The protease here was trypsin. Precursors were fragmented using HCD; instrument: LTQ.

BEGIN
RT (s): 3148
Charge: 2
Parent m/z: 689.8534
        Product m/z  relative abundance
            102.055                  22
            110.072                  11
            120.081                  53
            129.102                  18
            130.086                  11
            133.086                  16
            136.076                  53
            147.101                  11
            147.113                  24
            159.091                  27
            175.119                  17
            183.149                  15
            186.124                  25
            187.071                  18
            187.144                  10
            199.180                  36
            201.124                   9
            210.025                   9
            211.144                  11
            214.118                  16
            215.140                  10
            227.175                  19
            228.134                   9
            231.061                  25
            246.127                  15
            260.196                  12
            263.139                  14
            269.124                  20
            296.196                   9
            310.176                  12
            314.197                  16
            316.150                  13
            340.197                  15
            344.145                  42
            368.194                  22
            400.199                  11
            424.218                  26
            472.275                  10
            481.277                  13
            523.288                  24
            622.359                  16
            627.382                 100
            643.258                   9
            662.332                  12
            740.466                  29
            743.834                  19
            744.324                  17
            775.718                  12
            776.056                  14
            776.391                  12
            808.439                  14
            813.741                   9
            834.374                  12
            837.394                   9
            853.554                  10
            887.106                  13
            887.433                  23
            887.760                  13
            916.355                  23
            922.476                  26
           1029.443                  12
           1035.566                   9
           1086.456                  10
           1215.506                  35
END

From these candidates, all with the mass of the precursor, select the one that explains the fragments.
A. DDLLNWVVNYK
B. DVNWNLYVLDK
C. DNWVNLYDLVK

The answer is A, DDLLNWVVNYK. Matched ions (b and y): 10 for A, 1 for B and 1 for C.

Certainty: secure, 99%
Identified fragments:
mz,ion
129.102,y1-H2O
130.086,y1-NH3
136.076,imm Y
147.113,y1
159.091,imm W
231.061,b2
310.176,y2
316.150,a3
344.145,b3
400.199,int(NWV)
424.218,y3
523.288,y4
622.359,y5
808.439,y6
922.476,y7
1035.566,y8
Likely co-fragmented peptide: DGWFHTGDIGEILPNGVLK (3+, m/z 690.02): y2 260.196, y6 627.382, b5 643.258, y7 740.466, y8 853.554, b8 916.355, b9 1029.443, b11 1215.506